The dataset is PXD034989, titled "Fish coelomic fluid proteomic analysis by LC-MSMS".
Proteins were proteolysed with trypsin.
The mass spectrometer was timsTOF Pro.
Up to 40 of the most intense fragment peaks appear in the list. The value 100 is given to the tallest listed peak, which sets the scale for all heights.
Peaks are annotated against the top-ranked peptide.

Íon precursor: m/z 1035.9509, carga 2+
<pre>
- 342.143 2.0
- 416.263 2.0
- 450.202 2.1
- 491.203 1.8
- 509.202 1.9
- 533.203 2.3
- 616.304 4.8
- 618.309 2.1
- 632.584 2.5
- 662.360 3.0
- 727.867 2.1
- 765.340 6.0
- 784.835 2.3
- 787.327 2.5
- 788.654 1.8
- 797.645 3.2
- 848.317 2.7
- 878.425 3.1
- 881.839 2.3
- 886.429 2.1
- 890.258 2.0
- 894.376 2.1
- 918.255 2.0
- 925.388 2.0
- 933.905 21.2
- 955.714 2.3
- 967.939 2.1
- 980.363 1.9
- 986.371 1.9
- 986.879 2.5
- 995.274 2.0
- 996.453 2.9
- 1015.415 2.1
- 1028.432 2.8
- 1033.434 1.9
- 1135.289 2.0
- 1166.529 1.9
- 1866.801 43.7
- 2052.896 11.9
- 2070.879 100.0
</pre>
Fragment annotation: y(8) at 765.34 | y(9) at 878.43 | y(11) at 1166.53 | y(14)++ at 784.84 | y(17) at 1866.80 | y(17)++ at 933.91 | b(6) at 616.30 | b(9) at 1033.43 | y(17)-NH3++ at 925.39 | b(9)-H2O at 1015.42 | p at 2070.88
Proposed peptide: GFPSNLC(cam)EQC(cam)IGDSSGQSK, 90%
Modifications: carbamidomethylation on C7 and carbamidomethylation on C10
Formula: C83H131N25O33S2
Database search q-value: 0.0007
Protein: Serotransferrin (meltf, A0A6P6PJ42)
Position in protein: 520-538
Order not shown by the fragments: G1-F2, P3-N5, C7-E8, G12-K19